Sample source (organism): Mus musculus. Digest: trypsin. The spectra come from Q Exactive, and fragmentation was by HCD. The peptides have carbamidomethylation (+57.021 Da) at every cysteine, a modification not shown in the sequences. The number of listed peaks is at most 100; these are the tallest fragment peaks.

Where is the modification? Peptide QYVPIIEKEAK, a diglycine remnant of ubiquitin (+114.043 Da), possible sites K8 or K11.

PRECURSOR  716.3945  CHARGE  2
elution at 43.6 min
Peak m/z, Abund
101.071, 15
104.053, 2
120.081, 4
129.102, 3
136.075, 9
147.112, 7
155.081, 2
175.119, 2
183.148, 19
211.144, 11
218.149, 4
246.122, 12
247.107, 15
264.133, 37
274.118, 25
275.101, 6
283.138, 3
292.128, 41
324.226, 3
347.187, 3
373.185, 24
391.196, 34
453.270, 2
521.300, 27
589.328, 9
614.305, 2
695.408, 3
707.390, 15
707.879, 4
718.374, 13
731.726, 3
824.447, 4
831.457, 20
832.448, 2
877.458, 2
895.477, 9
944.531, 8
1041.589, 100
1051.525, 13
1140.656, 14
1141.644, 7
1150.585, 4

The site is K8: QYVPIIEK[GG]EAK. On the basis of y1+ at 147.112, y2+ at 218.149 and y3+ at 347.187, the site that fits is K8, not K11.

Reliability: 99%
Peaks accounted for: 147.112 (y1+ +K), 218.149 (y2+ +A), 347.187 (y3+ +E), 589.328 (y4+ +K[GG]), 718.374 (y5+ +E), 831.457 (y6+ +I), 944.531 (y7+ +I), 1041.589 (y8+ +P), 521.300 (y8++), 1140.656 (y9+ +V), 292.128 (b2+ +QY), 391.196 (b3+ +V), 129.102 (y1-H2O+), 274.118 (b2-H2O+), 275.101 (b2-NH3+), 373.185 (b3-H2O+), 101.071 (a1+), 264.133 (a2+), 707.390 (parent-H2O++), 707.879 (parent-NH3++), 183.148 (PI-CO internal), 211.144 (PI internal), 324.226 (PII internal), 453.270 (PIIE internal), 695.408 (PIIEK[GG] internal), 824.447 (PIIEK[GG]E internal), 136.075 (immonium Y)